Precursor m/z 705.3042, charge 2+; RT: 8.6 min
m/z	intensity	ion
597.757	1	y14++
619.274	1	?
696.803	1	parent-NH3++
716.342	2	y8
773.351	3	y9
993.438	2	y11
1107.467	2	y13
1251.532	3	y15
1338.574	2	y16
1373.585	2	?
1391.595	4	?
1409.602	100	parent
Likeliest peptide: ASGSGGGYGGGSGKSSH (prob. 90%)
Elemental formula: C55H84N20O24 | Mass error: -2.0 ppm | Share of listed intensity explained: 94% | Cleavages seen: 7 of 16 | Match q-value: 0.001 | Protein: Keratin, type I cytoskeletal 9 (KRT9, P35527) | Location: 606-622 | Species: Homo sapiens | Precursor neutral mass: 1408.594 Da | Termini: one end was not made by the enzyme

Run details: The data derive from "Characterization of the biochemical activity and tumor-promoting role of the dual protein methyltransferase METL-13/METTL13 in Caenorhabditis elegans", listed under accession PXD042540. The sample comes from Caenorhabditis elegans. Mixed-stage worm extracts; EEF-1A enriched on strong cation exchange spin columns, gel band (~50 kDa) excised, in-gel chymotrypsin or Glu-C digestion, C18 desalting; nanoLC-MS/MS on Q Exactive or timsTOF Pro. The enzyme used for digestion was Glu-C.